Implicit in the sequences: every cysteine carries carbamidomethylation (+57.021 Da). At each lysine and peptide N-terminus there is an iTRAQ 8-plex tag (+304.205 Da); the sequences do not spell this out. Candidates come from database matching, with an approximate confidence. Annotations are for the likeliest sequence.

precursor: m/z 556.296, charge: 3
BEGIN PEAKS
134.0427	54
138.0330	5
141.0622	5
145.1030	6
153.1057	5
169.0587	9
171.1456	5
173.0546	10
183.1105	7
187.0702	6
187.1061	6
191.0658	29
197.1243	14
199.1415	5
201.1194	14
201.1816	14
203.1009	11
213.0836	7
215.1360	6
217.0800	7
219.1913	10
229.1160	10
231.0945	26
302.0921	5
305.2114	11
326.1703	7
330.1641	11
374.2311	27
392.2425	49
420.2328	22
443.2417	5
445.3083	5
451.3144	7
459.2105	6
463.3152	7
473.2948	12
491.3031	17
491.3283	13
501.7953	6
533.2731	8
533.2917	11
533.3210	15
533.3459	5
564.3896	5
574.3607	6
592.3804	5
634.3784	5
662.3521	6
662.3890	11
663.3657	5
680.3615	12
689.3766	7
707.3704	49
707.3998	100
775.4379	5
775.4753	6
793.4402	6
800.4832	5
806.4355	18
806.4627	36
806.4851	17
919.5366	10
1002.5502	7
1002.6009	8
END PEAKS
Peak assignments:
* 134.0427 = y1 +D
* 191.0658 = y2 +G
* 392.2425 = b1 +S
* 707.3998 = b4 +VTD
* 806.4627 = b5 +V
* 919.5366 = b6 +I
* 173.0546 = y2-18
* 473.2948 = b2-18
* 574.3607 = b3-18
* 689.3766 = b4-18
* 463.3152 = a2
* 330.1641 = internal TEV
* 305.2114 = whole tag
Proposed peptide: SVTDVITEVVEGD 0.99
Calculated monoisotopic mass: 1665.8616 Da
Matched intensity: 40%
Measured neutral mass: 1665.866 Da

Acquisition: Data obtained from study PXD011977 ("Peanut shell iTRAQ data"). Species: Arachis hypogaea. Experimental condition: run type: fraction series; material: shell; extract: high-pH reversed-phase peptide fraction; itraq channels: mixed treatment conditions. Proteolysis: trypsin. MS/MS acquired on TripleTOF 5600.